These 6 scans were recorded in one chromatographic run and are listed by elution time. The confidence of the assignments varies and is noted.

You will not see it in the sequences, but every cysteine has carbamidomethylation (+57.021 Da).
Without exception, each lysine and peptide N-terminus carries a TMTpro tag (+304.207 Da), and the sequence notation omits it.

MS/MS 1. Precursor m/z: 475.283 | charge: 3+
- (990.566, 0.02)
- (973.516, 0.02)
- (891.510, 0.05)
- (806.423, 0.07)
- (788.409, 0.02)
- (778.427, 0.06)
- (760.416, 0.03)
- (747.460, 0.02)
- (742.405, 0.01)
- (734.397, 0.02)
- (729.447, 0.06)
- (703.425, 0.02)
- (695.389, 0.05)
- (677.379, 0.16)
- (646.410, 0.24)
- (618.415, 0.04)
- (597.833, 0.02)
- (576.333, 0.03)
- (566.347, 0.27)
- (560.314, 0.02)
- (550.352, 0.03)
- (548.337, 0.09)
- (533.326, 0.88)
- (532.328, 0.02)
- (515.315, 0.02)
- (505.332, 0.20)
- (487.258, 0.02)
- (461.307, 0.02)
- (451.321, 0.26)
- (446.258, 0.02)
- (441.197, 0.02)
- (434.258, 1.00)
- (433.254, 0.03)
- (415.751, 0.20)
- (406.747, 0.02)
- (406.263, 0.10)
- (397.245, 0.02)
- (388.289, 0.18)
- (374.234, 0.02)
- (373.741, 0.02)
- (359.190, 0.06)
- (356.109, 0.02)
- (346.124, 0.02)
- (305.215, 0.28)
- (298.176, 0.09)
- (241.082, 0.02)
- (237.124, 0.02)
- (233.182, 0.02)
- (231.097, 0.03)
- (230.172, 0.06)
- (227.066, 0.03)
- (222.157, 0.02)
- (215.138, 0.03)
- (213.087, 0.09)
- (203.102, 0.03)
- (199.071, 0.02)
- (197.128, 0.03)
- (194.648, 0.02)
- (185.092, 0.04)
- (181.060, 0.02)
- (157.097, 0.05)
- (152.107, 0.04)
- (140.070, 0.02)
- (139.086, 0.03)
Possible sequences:
1. EVLT[Dehydrated]EDK [50%]
2. EVLTE[Dehydrated]DK [35%]
Too few site-determining ions to place the modification firmly.
Peak annotations (top candidate): 434.26 = b1, 533.33 = b2, 305.22 = whole tag, 566.35 = y2, 451.32 = y1, 646.41 = b3, 505.33 = a2, 677.38 = y3-H2O, 406.26 = a1, 213.09 = internal T[Dehydrated]E, 548.34 = y2-H2O, 778.43 = y4, 729.45 = b4, 891.51 = y5, 695.39 = y3, 618.42 = a3, 185.09 = internal T[Dehydrated]E-CO, 197.13 = internal LT[Dehydrated], 760.42 = y4-H2O, 515.32 = b2-H2O, 973.52 = b6, 441.20 = internal LT[Dehydrated]ED, 446.26 = y5(2+)

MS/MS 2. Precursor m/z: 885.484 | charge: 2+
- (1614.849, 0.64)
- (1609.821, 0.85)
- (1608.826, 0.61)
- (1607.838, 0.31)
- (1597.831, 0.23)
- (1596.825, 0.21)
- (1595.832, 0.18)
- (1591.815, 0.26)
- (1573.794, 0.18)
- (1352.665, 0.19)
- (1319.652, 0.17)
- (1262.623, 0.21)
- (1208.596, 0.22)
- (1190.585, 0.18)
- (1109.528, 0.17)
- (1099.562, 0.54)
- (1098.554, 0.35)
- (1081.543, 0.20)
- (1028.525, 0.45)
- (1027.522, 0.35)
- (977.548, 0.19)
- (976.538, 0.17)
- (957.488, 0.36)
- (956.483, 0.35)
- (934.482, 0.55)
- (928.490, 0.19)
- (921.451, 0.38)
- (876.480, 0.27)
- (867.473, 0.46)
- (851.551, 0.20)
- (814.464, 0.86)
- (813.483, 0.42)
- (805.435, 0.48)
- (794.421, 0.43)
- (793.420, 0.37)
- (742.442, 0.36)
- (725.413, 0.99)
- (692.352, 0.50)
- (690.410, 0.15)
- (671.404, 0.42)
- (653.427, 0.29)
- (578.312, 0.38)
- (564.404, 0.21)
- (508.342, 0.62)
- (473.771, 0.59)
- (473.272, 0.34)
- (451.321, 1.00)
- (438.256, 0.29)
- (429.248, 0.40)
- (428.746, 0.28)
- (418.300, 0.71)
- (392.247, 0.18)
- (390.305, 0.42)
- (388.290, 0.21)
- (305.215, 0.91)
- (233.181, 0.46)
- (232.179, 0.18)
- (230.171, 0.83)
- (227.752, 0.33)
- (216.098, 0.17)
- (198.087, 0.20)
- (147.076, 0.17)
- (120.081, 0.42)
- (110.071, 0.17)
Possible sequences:
1. ICSQYAAYGK at M+1 [99%]
Matched intensity: 39%
Backbone bonds with an ion: 7 of 9
Peak annotations: 451.32 = y1, 725.41 = y4-NH3, 305.22 = whole tag, 418.30 = b1, 508.34 = y2, 1099.56 = b7 isotope, 1028.53 = b6 isotope, 794.42 = b4 isotope, 671.40 = y3, 813.48 = y5, 390.31 = a1, 793.42 = b4, 957.49 = b5 isotope, 742.44 = y4, 1098.55 = b7, 1027.52 = b6, 956.48 = b5, 928.49 = a5, 977.55 = y6 isotope, 976.54 = y6

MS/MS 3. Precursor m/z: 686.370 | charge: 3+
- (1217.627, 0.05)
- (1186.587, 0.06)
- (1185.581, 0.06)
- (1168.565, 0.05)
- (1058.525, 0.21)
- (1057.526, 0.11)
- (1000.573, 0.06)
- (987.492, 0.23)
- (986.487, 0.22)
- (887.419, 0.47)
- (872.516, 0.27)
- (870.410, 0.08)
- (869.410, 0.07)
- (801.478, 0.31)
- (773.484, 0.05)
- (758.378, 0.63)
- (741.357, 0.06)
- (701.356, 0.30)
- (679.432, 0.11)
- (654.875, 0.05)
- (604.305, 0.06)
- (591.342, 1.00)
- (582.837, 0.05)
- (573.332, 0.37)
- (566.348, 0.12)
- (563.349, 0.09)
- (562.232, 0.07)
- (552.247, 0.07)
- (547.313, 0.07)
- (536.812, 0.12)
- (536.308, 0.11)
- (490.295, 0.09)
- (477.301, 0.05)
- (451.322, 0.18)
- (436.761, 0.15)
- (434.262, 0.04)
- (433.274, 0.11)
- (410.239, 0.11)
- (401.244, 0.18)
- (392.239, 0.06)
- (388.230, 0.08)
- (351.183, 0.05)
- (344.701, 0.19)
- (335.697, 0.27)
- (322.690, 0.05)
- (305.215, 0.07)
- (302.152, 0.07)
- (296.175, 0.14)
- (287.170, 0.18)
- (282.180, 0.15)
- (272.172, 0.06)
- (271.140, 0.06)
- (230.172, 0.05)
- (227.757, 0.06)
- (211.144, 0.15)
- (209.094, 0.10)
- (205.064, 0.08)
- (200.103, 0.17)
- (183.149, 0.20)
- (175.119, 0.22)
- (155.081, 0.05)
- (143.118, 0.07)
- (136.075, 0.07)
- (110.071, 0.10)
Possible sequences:
1. QGTPLAQAVEGPSENVR [99%]
Matched intensity: 66%
Backbone bonds with an ion: 13 of 16
Peak annotations: 591.34 = b3, 758.38 = y7, 887.42 = y8, 573.33 = b3-H2O, 801.48 = b5, 701.36 = y6, 872.52 = b6, 987.49 = y9 isotope, 175.12 = y1, 986.49 = y9, 183.15 = internal PL-CO, 200.10 = internal AQ, 282.18 = internal PLA, 211.14 = internal PL, 410.24 = internal PLAQ, 1057.53 = y10, 433.27 = b1, 490.30 = b2, 563.35 = a3, 388.23 = y3, 870.41 = y8-H2O isotope, 869.41 = y8-H2O, 305.22 = whole tag, 604.31 = y5, 1000.57 = b7, 271.14 = internal AQA, 1186.59 = y11 isotope, 741.36 = y7-NH3, 1185.58 = y11, 155.08 = internal GP, 773.48 = a5, 1168.57 = y11-NH3, 351.18 = y6(2+)

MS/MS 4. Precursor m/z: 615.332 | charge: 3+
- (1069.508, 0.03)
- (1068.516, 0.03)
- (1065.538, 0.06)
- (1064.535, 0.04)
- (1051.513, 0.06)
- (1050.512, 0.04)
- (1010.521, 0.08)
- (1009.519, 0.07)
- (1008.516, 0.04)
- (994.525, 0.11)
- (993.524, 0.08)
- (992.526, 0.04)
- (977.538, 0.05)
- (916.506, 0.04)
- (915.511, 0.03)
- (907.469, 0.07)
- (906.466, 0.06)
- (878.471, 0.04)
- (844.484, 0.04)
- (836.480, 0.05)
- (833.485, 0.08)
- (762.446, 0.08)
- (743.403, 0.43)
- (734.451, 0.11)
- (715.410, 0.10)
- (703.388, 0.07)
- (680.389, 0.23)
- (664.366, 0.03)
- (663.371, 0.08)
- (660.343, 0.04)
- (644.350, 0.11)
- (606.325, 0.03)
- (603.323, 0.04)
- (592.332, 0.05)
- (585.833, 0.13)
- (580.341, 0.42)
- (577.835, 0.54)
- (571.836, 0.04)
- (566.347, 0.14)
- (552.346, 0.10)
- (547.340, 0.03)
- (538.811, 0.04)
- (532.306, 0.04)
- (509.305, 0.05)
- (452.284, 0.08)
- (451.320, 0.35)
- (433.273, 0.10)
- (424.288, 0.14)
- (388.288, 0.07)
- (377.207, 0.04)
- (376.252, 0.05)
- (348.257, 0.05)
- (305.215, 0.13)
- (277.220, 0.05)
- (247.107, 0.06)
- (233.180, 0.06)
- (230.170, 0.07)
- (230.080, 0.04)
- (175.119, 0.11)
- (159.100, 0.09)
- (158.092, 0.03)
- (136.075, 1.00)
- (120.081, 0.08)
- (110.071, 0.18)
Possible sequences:
1. AGFYYTGVNDK at M+1 [90%]
Matched intensity: 51%
Backbone bonds with an ion: 10 of 10
Peak annotations: 136.08 = imm(Y), 743.40 = b4, 580.34 = b3, 451.32 = y1, 680.39 = y3, 566.35 = y2, 305.22 = whole tag, 433.27 = b2, 715.41 = a4, 552.35 = a3, 120.08 = imm(F), 907.47 = b5 isotope, 1065.54 = b7 isotope, 906.47 = b5, 376.25 = b1, 836.48 = y5, 348.26 = a1, 1064.54 = b7, 878.47 = a5

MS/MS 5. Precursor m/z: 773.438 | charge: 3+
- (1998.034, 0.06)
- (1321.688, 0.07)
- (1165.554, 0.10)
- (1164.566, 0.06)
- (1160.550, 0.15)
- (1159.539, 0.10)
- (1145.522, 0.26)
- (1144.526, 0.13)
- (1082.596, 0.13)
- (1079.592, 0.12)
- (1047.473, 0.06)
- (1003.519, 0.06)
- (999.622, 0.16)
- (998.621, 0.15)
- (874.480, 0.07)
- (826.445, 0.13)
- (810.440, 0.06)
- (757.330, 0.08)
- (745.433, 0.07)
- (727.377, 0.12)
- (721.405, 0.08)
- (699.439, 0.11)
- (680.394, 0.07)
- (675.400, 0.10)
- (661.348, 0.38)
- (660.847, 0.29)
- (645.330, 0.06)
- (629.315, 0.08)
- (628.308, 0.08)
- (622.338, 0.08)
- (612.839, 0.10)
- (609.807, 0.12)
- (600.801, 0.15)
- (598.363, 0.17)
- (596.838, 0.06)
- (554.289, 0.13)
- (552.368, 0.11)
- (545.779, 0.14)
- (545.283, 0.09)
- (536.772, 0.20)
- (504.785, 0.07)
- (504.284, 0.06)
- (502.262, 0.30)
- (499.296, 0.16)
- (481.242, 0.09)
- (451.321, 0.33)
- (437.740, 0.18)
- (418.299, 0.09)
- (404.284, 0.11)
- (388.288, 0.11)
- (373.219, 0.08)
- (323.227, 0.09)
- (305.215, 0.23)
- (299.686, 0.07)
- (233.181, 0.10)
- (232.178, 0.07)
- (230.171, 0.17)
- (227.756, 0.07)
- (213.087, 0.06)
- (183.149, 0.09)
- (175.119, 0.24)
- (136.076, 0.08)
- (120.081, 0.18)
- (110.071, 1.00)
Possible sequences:
1. VFEGNRPTN[Deamidated]SIVFTK [95%]
Matched intensity: 26%
Backbone bonds with an ion: 7 of 14
Peak annotations: 661.35 = b9(2+) isotope, 451.32 = y1, 660.85 = b9(2+), 305.22 = whole tag, 120.08 = imm(F), 999.62 = y6 isotope, 998.62 = y6, 404.28 = b1, 552.37 = y2, 699.44 = y3, 504.79 = b6(2+) isotope, 680.39 = b3, 504.28 = b6(2+), 810.44 = b12(2+)

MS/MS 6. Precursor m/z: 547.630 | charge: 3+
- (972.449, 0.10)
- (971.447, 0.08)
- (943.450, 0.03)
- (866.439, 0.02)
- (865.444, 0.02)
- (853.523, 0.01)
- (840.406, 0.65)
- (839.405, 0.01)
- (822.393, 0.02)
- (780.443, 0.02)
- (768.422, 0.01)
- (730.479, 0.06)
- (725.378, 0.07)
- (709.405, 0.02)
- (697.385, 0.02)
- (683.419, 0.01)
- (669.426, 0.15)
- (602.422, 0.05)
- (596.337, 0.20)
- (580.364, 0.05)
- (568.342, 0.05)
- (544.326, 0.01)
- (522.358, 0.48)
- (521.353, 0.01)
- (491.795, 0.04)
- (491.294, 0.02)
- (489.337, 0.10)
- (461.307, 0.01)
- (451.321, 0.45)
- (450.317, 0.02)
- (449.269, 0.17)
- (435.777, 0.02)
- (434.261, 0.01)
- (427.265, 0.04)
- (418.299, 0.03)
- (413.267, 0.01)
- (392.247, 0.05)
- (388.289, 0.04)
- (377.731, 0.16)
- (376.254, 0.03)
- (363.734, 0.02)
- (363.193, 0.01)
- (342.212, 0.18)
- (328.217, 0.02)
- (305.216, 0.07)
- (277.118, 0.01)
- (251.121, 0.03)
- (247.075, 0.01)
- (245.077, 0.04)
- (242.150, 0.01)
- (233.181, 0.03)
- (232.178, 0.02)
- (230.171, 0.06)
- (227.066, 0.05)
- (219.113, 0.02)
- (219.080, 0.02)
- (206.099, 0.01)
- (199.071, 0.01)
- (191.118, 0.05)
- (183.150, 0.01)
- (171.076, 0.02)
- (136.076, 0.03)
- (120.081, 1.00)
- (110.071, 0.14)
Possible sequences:
1. SGFEDMFAK at M+1 [99%]
Matched intensity: 73%
Backbone bonds with an ion: 8 of 8
Peak annotations: 120.08 = imm(F), 840.41 = b5, 522.36 = y2, 451.32 = y1, 596.34 = b3, 449.27 = b2, 669.43 = y3, 972.45 = b6 isotope, 971.45 = b6, 725.38 = b4, 305.22 = whole tag, 191.12 = internal FA-CO, 568.34 = a3, 227.07 = internal ED-H2O, 392.25 = b1, 245.08 = internal ED, 943.45 = a6, 219.08 = internal DM-CO, 822.39 = b5-H2O, 697.39 = a4, 219.11 = internal FA, 247.08 = internal DM, 277.12 = internal FE

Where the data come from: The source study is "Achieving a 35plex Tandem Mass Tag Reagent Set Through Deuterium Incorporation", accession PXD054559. The biological material was derived from Homo sapiens. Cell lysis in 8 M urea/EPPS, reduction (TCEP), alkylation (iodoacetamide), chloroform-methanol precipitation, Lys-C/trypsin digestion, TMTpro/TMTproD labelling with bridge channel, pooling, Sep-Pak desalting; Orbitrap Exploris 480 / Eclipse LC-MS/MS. Experimental condition: material: cells. Enzymatic digestion was performed using trypsin. Which fragmentation method? HCD.